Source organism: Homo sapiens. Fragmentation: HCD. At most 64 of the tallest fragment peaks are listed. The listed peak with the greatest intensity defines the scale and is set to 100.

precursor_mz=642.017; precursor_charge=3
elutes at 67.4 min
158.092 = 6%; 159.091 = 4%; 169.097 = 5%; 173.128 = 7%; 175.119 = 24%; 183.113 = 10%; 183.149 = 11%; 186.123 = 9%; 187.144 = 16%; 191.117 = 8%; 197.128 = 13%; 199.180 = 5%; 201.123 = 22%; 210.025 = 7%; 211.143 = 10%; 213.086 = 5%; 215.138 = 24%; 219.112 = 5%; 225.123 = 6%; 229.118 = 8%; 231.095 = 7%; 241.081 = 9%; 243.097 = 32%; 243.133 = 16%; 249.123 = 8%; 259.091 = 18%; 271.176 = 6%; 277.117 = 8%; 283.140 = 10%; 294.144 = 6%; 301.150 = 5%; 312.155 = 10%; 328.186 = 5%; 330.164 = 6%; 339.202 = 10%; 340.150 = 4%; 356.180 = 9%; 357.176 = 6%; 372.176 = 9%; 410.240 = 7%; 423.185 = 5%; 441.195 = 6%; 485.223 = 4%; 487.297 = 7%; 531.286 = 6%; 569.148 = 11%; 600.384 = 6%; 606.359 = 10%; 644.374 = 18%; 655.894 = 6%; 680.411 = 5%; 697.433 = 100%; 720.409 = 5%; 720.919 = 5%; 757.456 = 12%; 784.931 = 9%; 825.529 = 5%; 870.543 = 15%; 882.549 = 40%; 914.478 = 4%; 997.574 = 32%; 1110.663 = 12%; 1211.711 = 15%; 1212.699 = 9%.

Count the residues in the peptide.
Length: 17 residues.

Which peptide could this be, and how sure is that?
[Acetyl]-AELEEVTLDGKPLQALR, 0.99

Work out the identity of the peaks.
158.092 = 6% [y1-17]; 159.091 = 4% [unknown]; 169.097 = 5% [unknown]; 173.128 = 7% [int. VT-28]; 175.119 = 24% [y1]; 183.113 = 10% [int. VT-18]; 183.149 = 11% [int. PL-28]; 186.123 = 9% [int. GK]; 187.144 = 16% [int. TL-28]; 191.117 = 8% [unknown]; 197.128 = 13% [int. TL-18]; 199.180 = 5% [unknown]; 201.123 = 22% [int. VT]; 210.025 = 7% [unknown]; 211.143 = 10% [int. PL]; 213.086 = 5% [unknown]; 215.138 = 24% [int. TL]; 219.112 = 5% [unknown]; 225.123 = 6% [int. EL-18]; 229.118 = 8% [int. EV]; 231.095 = 7% [int. EE-28]; 241.081 = 9% [int. EE-18]; 243.097 = 32% [b2]; 243.133 = 16% [int. EL]; 249.123 = 8% [unknown]; 259.091 = 18% [int. EE]; 271.176 = 6% [y2-17]; 277.117 = 8% [unknown]; 283.140 = 10% [unknown]; 294.144 = 6% [unknown]; 301.150 = 5% [int. DGK]; 312.155 = 10% [int. EVT-18]; 328.186 = 5% [a3]; 330.164 = 6% [int. EVT]; 339.202 = 10% [int. PLQ]; 340.150 = 4% [unknown]; 356.180 = 9% [b3]; 357.176 = 6% [unknown]; 372.176 = 9% [int. ELE]; 410.240 = 7% [int. PLQA]; 423.185 = 5% [unknown]; 441.195 = 6% [unknown]; 485.223 = 4% [b4]; 487.297 = 7% [y4]; 531.286 = 6% [unknown]; 569.148 = 11% [unknown]; 600.384 = 6% [y5]; 606.359 = 10% [y11^2]; 644.374 = 18% [unknown]; 655.894 = 6% [y12^2]; 680.411 = 5% [y6-17]; 697.433 = 100% [y6]; 720.409 = 5% [y13^2]; 720.919 = 5% [unknown]; 757.456 = 12% [unknown]; 784.931 = 9% [y14^2]; 825.529 = 5% [y7]; 870.543 = 15% [unknown]; 882.549 = 40% [y8]; 914.478 = 4% [unknown]; 997.574 = 32% [y9]; 1110.663 = 12% [y10]; 1211.711 = 15% [y11]; 1212.699 = 9% [unknown].